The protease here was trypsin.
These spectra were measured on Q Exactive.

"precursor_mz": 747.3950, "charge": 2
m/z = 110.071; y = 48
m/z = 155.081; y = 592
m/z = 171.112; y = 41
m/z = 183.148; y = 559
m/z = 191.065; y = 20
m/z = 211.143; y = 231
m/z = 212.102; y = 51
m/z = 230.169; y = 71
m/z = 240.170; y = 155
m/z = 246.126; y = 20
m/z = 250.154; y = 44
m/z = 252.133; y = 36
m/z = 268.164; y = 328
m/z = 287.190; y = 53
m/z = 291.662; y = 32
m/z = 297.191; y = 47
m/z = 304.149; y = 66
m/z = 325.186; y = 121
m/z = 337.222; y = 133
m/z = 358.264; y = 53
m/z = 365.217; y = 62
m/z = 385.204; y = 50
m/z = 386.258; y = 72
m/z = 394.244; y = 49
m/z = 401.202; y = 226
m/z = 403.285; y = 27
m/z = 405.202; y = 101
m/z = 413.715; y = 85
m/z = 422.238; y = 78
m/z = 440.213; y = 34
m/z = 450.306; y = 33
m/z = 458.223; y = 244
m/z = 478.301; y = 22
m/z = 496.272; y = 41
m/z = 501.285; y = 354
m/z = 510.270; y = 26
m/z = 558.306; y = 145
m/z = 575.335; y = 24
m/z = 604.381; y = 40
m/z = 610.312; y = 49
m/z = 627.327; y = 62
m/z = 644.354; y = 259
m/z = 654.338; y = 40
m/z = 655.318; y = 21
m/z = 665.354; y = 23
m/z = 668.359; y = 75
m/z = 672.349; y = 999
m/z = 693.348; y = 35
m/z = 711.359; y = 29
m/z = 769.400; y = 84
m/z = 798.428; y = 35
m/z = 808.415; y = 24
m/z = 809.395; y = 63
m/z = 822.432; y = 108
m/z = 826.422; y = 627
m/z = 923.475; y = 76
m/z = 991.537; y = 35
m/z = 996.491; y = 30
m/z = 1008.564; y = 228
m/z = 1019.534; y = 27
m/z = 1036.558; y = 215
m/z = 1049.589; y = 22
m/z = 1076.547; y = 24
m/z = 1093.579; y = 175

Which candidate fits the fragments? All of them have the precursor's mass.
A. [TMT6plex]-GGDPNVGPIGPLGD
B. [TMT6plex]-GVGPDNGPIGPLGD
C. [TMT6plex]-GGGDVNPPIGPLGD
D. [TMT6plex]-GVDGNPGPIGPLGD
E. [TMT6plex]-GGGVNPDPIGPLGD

Answer: D ([TMT6plex]-GVDGNPGPIGPLGD).

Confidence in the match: 0.99
Fragment ions:
b5 672.349
b7 826.422
int PG 155.081
int PI-CO 183.148
b3 501.285
int GPI 268.164
a5 644.354
y5 458.223
int PI 211.143
a9 1008.564
y4 401.202
b9 1036.558
b10 1093.579
b4 558.306
int GPIG 325.186
y9 822.432
b6 769.400
int PGPIG 422.238
b8 923.475
y7 668.359
b2 386.258
tag ion 230.169
y3 304.149
b7-NH3 809.395
int PGPI 365.217
b1 287.190
a2 358.264
int NP 212.102
int IG 171.112
b5-H2O 654.338
int PGP 252.133
a7 798.428
y5-H2O 440.213
b9-NH3 1019.534
b7-H2O 808.415
b10-NH3 1076.547
int PIGPL 478.301
b5-NH3 655.318
y2 191.065